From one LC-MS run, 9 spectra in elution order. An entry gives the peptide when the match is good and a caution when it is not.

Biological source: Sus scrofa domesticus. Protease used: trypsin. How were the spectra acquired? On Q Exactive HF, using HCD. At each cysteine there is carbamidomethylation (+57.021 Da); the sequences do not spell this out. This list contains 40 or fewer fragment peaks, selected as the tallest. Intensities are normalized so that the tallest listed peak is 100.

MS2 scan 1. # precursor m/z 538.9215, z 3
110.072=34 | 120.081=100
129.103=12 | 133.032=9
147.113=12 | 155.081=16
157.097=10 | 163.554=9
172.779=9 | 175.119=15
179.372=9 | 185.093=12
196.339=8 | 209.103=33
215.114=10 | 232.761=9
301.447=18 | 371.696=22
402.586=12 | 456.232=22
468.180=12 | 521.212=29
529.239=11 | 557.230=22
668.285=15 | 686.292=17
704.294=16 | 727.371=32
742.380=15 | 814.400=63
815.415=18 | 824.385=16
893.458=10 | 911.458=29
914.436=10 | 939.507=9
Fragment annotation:
y1 147.113
y7 727.371
y8 814.400
y9 911.458
y9^2 456.232
b2 209.103
b6 557.230
b7 704.294
y1-H2O 129.103
y9-H2O 893.458
b7-H2O 686.292
a6 529.239
internal PS-CO 157.097
internal PS 185.093
immonium H 110.072
immonium F 120.081
Candidate peptides:
* HASSSSFPSGGSEHLK - 90%

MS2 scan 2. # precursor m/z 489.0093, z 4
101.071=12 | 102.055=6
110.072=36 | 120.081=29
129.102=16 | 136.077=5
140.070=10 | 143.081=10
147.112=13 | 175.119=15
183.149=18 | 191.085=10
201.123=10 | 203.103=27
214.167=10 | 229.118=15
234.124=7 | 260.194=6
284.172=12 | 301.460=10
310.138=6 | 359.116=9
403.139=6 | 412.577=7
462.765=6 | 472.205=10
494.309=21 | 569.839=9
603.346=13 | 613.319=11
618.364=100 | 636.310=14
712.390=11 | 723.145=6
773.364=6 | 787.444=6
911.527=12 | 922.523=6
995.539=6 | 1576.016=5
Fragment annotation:
y1 147.112
y2 284.172
y4 494.309
y7 787.444
y8^2 462.765
y9 995.539
y11^2 603.346
b2 229.118
b4 472.205
y1-H2O 129.102
a2 201.123
internal PIAHGH 613.319
immonium Q 101.071
immonium E 102.055
immonium H 110.072
immonium F 120.081
Candidate peptides:
* LDENFQPIAHGHVPLHK picked at isotope +1 - 99%

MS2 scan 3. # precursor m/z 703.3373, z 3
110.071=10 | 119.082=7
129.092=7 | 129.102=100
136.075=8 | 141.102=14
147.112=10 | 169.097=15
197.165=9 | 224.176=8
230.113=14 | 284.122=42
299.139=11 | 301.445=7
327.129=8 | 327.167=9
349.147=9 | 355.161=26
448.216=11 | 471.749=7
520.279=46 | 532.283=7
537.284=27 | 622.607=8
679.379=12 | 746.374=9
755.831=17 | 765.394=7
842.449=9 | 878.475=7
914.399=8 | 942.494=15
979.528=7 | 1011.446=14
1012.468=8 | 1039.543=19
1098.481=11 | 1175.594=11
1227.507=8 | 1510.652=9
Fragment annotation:
y1 147.112
y3 448.216
y7 914.399
y8 1011.446
y9 1098.481
y12 1510.652
y12^2 755.831
y1-H2O 129.102
b2-H2O 224.176
immonium H 110.071
Candidate peptides:
* KIPADAPWESPHAEEWDK picked at isotope +2 - 90%

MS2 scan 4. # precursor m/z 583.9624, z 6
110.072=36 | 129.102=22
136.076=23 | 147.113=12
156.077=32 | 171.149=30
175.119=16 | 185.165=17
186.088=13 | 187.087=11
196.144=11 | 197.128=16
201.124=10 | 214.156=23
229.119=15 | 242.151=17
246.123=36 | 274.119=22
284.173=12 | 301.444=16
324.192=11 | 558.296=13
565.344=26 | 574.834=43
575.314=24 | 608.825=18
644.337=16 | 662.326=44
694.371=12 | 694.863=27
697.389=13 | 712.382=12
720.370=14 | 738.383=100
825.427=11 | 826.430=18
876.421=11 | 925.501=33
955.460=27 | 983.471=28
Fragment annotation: nothing assigned
Candidate peptides: unassigned

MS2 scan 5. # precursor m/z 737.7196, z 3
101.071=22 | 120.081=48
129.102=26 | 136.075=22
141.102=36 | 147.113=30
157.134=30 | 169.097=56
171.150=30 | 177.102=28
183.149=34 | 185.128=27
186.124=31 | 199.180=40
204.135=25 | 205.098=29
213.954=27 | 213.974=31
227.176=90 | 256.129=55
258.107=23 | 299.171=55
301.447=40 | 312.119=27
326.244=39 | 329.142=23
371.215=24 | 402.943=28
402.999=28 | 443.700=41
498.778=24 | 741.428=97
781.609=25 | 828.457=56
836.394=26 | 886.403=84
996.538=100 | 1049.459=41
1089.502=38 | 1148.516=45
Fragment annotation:
y1 147.113
y7 741.428
y7^2 371.215
y8 828.457
y10 996.538
y10^2 498.778
b2 205.098
y1-H2O 129.102
a2 177.102
internal PAS 256.129
immonium Q 101.071
immonium F 120.081
Candidate peptides:
* GFESALAQEAPIPASPGALQQK picked at isotope +1 - 60%

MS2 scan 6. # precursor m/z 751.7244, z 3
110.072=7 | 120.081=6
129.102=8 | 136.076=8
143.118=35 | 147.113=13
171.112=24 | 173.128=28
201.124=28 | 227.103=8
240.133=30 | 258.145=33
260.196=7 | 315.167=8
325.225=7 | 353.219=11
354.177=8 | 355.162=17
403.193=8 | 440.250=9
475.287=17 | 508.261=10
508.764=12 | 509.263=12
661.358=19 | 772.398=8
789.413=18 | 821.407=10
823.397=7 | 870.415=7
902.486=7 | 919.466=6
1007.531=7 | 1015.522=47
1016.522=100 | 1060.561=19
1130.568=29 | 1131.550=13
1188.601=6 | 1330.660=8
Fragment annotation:
y1 147.113
y4 508.261
y7 823.397
y9 1007.531
b2 171.112
b8 821.407
y1-H2O 129.102
y3-NH3 354.177
y8-NH3 919.466
a2 143.118
immonium H 110.072
Candidate peptides:
* AVGHLDDLPGALSALSDLHAH[Oxidation]K - 20%
* AVGHLDDLPGALSALSDLH[Oxidation]AHK - 15%

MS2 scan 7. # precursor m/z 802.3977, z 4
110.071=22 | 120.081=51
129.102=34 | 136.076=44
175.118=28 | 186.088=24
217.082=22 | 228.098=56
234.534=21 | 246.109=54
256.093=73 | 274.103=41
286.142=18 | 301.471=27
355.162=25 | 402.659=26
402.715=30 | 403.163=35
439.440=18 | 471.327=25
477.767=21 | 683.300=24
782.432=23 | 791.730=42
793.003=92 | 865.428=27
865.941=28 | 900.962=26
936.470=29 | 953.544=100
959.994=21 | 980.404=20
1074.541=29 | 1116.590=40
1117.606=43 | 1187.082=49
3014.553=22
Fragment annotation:
y1 175.118
y6 782.432
y15^2 900.962
y16^2 936.470
y18^2 1074.541
y21^2 1187.082
y21^3 791.730
b3 246.109
b3-H2O 228.098
immonium H 110.071
immonium F 120.081
immonium Y 136.076
Candidate peptides:
* SGTIGSSELPGAFEAAGFHLNEHLYSMIIR picked at isotope +2 - 60%

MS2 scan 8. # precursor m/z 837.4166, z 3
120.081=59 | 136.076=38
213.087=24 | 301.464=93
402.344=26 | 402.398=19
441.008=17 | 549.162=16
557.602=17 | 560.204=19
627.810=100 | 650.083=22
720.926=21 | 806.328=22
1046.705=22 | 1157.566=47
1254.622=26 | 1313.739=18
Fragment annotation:
y9 1157.566
y10 1254.622
y10^2 627.810
internal PD 213.087
immonium F 120.081
immonium Y 136.076
Candidate peptides:
* LSVTCLITGFYPPDIDVEWQR picked at isotope +1 - 35%

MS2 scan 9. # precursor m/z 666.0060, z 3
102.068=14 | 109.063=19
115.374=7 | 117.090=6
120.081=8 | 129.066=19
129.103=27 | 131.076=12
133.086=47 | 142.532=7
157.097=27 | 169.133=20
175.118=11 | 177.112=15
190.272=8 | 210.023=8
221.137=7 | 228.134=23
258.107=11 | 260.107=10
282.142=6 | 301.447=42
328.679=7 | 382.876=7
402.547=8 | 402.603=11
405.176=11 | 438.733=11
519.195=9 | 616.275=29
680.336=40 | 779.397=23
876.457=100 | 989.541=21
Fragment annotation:
y1 175.118
y6 680.336
y7 779.397
y8 876.457
y8^2 438.733
y9 989.541
b1 157.097
b2 228.134
b5 616.275
a1 129.103
internal GA 129.066
internal QE 258.107
internal MQ 260.107
internal QEF 405.176
immonium F 120.081
Candidate peptides:
* [Carbamyl]-LAMQEFMILPVGAETFR - 85%